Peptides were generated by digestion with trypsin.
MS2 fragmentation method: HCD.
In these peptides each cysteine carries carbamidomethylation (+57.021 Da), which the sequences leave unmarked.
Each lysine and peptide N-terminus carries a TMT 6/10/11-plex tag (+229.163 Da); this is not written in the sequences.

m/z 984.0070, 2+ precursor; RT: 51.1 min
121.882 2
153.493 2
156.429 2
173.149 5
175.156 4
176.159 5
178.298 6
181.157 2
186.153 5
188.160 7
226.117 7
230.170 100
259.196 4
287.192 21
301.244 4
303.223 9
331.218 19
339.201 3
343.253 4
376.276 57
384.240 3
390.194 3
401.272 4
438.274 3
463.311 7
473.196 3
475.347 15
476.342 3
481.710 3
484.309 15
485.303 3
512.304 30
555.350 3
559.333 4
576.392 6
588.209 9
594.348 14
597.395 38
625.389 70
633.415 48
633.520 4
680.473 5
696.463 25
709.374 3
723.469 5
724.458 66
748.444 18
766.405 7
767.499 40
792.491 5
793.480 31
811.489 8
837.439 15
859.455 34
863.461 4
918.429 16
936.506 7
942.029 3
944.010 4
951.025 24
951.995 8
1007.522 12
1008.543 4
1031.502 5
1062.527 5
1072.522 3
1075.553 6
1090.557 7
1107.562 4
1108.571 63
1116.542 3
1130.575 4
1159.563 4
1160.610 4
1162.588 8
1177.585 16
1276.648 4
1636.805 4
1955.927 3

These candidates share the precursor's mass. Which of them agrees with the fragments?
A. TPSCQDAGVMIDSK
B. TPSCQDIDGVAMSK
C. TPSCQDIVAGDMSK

The answer is C. The b and y ions that match come to 5 for A, 8 for B and 12 for C.

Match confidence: good
Peak assignments: intact tag = 230.170 | a1 = 303.223 | b1 = 331.218 | y1 = 376.276 | y2 = 463.311 | y3 = 594.348 | y4 = 709.374 | y5 = 766.405 | y6 = 837.439 | b6 = 918.429 | y7 = 936.506 | b7 = 1031.502 | b8 = 1130.575 | y13 = 1636.805